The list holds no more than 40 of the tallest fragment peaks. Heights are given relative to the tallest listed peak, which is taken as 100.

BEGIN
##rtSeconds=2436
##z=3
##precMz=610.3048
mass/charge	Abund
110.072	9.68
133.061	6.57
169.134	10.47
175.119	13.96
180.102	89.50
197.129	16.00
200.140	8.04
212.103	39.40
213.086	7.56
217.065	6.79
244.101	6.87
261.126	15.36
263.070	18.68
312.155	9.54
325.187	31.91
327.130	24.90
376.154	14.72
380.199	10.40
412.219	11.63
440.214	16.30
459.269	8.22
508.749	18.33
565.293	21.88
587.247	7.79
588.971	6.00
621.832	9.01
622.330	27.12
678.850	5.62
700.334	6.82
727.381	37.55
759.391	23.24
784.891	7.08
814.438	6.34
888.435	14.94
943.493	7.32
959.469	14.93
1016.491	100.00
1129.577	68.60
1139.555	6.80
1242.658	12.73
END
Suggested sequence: IM(+15.99)DPNIIGAEHYNVAR (prob. 99%)
Modifications: oxidation on M2; Formula: C79H125N23O25S; Share of listed intensity explained: 79%; Cleavages seen: 12 of 15; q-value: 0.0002; Residues the ladder does not order: I1-M2, N13-A15
Ions assigned: 175.119 [y1+], 459.269 [y4+], 622.330 [y5+], 759.391 [y6+], 380.199 [y6++], 888.435 [y7+], 959.469 [y8+], 1016.491 [y9+], 508.749 [y9++], 1129.577 [y10+], 565.293 [y10++], 1242.658 [y11+], 621.832 [y11++], 678.850 [y12++], 727.381 [y13++], 784.891 [y14++], 261.126 [b2+], 376.154 [b3+], 587.247 [b5+], 700.334 [b6+], 197.129 [b2-CH4SO+], 312.155 [b3-CH4SO+], 588.971 [precursor-CH4SO+++], 212.103 [internal PN], 213.086 [internal DP], 263.070 [internal M(+15.99)D], 325.187 [internal PNI], 327.130 [internal DPN], 440.214 [internal DPNI], 110.072 [imm(H)]

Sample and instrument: The digestion used trypsin. For these measurements the instrument was Q Exactive and fragmentation was done by HCD.